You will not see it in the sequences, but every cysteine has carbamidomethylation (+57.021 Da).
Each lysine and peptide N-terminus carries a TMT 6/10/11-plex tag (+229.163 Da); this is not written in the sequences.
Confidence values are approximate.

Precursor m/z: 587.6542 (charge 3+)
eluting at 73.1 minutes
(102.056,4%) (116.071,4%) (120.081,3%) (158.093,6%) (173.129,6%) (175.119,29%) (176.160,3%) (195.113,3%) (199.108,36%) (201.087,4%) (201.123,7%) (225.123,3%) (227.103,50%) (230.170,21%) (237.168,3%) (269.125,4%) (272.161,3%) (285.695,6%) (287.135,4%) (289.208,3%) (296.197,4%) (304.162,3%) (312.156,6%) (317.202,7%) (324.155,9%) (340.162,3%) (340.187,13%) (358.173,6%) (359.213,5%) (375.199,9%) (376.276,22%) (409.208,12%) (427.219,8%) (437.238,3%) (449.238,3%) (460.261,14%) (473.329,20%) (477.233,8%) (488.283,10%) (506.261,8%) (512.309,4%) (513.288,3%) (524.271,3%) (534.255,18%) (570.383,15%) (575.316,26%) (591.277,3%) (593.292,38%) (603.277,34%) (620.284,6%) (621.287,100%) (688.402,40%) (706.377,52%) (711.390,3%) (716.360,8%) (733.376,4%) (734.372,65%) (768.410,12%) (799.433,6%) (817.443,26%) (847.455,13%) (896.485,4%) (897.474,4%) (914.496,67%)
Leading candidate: SCGSLLPELSLAER - firm
Molecular formula: C72[13C]4H130N19[15N]O25S | Theoretical neutral mass: 1759.9341 Da | Explained intensity: 81% | Backbone bonds with an ion: 13 of 13 | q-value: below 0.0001 | Protein match: Leucine-rich PPR motif-containing protein, mitochondrial (Lrpprc, Q6PB66) | Residues: 128-141 | Order not shown by the fragments: none
What each peak is:
- 102.056: imm E
- 158.093: y1-NH3
- 173.129: internal SL-CO
- 175.119: y1
- 199.108: internal PE-CO
- 201.087: internal AE
- 201.123: internal SL
- 227.103: internal PE
- 230.170: intact tag
- 272.161: internal SLA
- 287.135: y2-NH3
- 289.208: a1
- 304.162: y2
- 317.202: b1
- 340.187: internal LPE
- 358.173: y3-NH3
- 375.199: y3
- 427.219: internal PELS
- 449.238: a2
- 477.233: b2
- 488.283: y4
- 506.261: a3
- 534.255: b3
- 575.316: y5
- 593.292: a4
- 603.277: b4-H2O
- 621.287: b4
- 688.402: y6
- 706.377: a5
- 716.360: b5-H2O
- 734.372: b5
- 799.433: y7-H2O
- 817.443: y7
- 847.455: b6
- 896.485: y8-H2O
- 897.474: y8-NH3
- 914.496: y8

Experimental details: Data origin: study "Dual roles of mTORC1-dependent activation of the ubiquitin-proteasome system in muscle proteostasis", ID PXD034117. Source organism: Mus musculus. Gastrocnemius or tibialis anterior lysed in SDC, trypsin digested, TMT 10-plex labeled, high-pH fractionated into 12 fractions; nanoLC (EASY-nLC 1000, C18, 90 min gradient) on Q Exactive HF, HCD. Digestion was done with trypsin. For these measurements the instrument was Q Exactive HF.